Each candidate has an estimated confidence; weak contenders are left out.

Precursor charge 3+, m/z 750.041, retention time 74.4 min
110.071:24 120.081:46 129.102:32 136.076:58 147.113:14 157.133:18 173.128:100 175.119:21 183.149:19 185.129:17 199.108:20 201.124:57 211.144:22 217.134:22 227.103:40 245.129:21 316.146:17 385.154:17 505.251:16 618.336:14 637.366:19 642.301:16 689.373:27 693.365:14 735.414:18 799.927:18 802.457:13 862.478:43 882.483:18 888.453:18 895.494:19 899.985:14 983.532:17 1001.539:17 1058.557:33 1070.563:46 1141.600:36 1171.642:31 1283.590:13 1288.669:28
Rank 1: LEDLHQDFDAVYLAIGSWR, probability 0.90
Mods: none
Explained intensity: 24%
Observed mass: 2247.101 Da
Order taken from the database: L1-V11, G16-W18
Peak labels: imm H at 110.071, imm F at 120.081, imm Y at 136.076, y1 at 175.119, y4 at 505.251, y5 at 618.336, b11²⁺ at 642.301, y6 at 689.373, y7 at 802.457, b11 at 1283.590
Probable co-eluting peptide: SLVIHSPQPELSLAENILYMLRPNHK, 4+, precursor 750.66. Ions: y1 at 147.113, b2 at 201.124, b6 at 637.366, b8 at 862.478, y7 at 895.494, y8 at 1058.557, y9 at 1171.642

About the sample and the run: The peptides result from digestion with trypsin. MS instrument: Orbitrap Exploris 480 | fragmentation: HCD.